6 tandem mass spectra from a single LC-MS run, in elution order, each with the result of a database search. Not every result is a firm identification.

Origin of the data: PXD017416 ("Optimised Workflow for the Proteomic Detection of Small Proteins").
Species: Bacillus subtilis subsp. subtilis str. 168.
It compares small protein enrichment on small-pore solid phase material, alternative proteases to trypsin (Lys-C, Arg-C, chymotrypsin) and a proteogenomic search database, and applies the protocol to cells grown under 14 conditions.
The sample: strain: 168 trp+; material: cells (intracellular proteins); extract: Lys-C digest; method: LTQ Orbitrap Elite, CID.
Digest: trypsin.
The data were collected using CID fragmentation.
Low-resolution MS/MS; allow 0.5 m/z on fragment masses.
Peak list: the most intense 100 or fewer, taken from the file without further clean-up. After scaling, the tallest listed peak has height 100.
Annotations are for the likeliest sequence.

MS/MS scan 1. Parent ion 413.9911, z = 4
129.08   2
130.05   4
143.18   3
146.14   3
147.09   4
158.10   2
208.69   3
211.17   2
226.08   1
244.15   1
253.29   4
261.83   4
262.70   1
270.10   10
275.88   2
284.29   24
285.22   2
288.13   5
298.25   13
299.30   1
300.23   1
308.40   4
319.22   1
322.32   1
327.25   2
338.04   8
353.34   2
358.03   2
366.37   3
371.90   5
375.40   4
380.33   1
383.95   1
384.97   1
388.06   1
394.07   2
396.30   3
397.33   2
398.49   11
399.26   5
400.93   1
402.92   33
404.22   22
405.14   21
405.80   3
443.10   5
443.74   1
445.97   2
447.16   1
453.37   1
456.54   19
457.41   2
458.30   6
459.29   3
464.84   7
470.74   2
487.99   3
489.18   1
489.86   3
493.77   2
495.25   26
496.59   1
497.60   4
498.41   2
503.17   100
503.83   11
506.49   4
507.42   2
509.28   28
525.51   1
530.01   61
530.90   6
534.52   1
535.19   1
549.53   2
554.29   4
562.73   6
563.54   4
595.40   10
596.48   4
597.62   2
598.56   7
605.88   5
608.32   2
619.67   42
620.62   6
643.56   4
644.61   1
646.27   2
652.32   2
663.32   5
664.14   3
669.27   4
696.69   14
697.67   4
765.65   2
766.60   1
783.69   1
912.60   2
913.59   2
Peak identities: -
What it could be: not identified

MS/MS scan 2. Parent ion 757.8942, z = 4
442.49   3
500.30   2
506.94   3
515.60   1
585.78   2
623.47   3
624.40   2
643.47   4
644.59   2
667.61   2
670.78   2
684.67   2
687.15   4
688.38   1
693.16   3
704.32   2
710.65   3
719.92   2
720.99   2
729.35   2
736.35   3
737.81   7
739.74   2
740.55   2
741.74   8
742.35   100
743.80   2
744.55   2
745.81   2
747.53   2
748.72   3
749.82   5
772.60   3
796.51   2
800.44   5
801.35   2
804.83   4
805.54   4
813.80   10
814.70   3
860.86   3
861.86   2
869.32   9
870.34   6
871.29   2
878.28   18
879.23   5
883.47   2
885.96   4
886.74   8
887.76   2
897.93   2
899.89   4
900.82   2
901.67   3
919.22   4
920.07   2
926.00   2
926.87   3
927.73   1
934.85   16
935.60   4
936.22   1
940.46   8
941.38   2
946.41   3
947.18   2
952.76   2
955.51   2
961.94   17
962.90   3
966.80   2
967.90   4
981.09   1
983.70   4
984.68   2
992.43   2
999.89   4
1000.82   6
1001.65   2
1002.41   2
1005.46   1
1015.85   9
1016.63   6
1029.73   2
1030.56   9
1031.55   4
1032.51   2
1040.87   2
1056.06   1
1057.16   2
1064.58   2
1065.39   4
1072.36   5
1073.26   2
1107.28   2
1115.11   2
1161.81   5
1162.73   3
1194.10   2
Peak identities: y5 643.47, y6 +E 772.60, y7 +N 886.74, y14^2 813.80, y15^2 +E 878.28, y16^2 +I 934.85, b6 800.44, b8 +TE 1030.56, b17^2 1015.85, b24^3 961.94, y15-18^2 869.32, y5 13C 644.59, b6 13C 801.35, y7 13C 887.76, b8 13C 1031.55
What it could be:
* [Formyl]-M[Oxidation]RPEEITEMIEQLRTGAINELRVQK - 0.80

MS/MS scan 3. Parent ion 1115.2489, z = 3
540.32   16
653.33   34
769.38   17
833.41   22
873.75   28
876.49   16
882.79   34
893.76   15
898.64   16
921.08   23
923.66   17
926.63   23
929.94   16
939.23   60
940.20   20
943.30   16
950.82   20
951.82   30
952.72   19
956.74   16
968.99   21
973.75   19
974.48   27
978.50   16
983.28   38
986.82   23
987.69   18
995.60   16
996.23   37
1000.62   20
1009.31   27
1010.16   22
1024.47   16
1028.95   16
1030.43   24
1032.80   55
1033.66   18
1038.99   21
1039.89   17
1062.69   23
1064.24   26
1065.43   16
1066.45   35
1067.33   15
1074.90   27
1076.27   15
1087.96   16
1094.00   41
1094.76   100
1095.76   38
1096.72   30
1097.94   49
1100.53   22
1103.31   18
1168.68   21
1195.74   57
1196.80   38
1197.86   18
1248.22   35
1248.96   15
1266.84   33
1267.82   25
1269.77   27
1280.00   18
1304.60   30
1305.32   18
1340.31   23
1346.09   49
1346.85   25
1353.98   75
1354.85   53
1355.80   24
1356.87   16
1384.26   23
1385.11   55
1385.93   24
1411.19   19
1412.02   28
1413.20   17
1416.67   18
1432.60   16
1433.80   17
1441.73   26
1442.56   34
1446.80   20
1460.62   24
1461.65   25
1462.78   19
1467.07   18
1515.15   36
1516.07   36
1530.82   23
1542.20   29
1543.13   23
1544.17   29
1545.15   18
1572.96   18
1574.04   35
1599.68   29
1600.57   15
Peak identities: y8 882.79, y10 +PD 1094.76, y11 +T 1195.74, y12 +A 1266.84, y13 +S 1353.98, y14 +L 1467.07, y24^2 1304.60, b9 1062.69, b17^2 996.23, b29^2 1599.68, y10 13C 1095.76, y11 13C 1196.80, y12 13C 1267.82, y13 13C 1354.85
What it could be:
* IIEENHTKPEDVVQ[Deamidated]MLLSATPDLHAVFPAK - 0.45
* IIEEN[Deamidated]HTKPEDVVQMLLSATPDLHAVFPAK - 0.15
* IIEENHTKPEDVVQMLLSATPDLHAVFPAK via the M+1 peak - 0.15

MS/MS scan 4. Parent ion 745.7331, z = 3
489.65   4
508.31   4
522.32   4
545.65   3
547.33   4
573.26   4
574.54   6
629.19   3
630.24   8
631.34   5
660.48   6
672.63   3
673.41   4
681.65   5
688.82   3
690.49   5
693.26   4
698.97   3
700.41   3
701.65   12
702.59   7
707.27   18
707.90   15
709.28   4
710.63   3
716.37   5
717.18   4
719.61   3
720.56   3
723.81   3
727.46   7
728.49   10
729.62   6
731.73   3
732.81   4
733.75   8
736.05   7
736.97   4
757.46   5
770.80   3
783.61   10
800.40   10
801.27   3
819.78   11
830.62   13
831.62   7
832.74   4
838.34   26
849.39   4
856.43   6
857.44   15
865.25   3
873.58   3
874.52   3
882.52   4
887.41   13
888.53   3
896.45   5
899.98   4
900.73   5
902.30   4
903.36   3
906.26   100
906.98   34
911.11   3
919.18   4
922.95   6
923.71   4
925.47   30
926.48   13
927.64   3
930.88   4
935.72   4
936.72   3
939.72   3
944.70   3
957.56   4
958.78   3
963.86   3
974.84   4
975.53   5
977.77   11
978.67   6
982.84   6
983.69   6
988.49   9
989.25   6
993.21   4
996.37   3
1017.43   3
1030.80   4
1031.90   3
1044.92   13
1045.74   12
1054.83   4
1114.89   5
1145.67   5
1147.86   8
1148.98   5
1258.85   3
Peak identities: y5 660.48, y7 +GL 830.62, y8 +F 977.77, y10 +GL 1147.86, b8 874.52, b9 +T 975.53, b11 +IG 1145.67, b18^2 988.49, b19^2 +L 1044.92, y15-18^2 838.34, b7-17 728.49, b8-17 857.44, b7-17 13C 729.62, y7 13C 831.62, y8 13C 978.67, y10 13C 1148.98
What it could be:
* DRAEASN[Deamidated]ETIGLFGLLRMLK - 0.90
Share of listed intensity explained: 20%; From protein: Uncharacterized protein YjlC (yjlC, O34633); Location: 96-115

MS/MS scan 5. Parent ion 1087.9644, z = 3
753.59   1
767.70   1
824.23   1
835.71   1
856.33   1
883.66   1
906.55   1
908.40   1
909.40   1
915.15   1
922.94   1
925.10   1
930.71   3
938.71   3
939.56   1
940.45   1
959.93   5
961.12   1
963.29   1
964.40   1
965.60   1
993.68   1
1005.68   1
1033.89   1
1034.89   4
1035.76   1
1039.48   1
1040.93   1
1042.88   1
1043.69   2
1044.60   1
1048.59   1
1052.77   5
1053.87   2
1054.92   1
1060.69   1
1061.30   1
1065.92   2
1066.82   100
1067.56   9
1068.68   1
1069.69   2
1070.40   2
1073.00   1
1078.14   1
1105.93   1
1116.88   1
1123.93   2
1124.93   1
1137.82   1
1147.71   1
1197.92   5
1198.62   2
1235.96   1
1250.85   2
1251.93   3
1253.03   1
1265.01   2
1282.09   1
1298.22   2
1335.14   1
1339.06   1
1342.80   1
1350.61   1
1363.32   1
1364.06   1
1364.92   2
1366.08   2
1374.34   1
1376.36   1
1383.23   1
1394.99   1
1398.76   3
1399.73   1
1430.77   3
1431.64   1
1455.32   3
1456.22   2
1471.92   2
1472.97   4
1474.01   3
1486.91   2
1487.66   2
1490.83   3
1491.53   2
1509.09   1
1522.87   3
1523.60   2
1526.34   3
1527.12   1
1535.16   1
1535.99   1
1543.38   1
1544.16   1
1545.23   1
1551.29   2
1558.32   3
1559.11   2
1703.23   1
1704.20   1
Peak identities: y10 1052.77, y11 +A 1123.93, y12 +Q 1251.93, y27^3 959.93, b20^2 1069.69, b28^2 1486.91, b30^2 +AA 1558.32, y9-17 938.71, y10-18 1034.89, y9-17 13C 939.56, y10-18 13C 1035.76, y10 13C 1053.87, y11 13C 1124.93, y12 13C 1253.03
What it could be:
* ALAELPSREGLLSM[Oxidation]LLSVLQAPVRNLALAAK via the M+1 peak - 0.70
* ALAELPSREGLLSM[Oxidation]LLSVLQ[Deamidated]APVRNLALAAK - 0.05
A deamidated peptide is hard to tell from a heavier isotope of the unmodified one.

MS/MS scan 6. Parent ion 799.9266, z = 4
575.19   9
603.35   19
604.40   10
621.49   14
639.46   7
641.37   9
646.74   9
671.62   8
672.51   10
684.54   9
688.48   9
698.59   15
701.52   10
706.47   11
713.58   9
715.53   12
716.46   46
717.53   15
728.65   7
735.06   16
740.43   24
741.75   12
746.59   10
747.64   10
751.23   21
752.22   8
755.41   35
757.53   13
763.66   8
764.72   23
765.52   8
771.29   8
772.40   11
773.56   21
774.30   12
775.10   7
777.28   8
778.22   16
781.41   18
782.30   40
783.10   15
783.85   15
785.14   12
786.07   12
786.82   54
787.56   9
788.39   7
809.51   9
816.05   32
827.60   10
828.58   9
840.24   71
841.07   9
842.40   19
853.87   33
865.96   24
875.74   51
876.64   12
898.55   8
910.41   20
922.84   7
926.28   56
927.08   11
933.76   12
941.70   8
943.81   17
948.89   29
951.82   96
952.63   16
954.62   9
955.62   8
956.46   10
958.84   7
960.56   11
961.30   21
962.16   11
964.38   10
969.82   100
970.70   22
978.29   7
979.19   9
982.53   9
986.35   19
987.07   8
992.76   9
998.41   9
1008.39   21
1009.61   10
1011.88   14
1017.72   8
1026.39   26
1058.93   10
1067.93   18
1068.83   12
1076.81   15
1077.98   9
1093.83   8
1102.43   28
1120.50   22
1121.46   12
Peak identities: y6 688.48, y15^2 840.24, y16^2 +A 875.74, y17^2 +T 926.28, y18^2 +S 969.82, y19^2 +L 1026.39, y20^2 +T 1076.81, b6 603.35, b7 +L 716.46, b8 +G 773.56, b6 13C 604.40, b7 13C 717.53
What it could be:
* GFIDGLLGNASTLSTAAVQEELAHILLEGEK - 0.70
* GFIDGLLGNASTLSTAAVKEELAHILLEGEK - 0.30
The evidence is split between these peptides.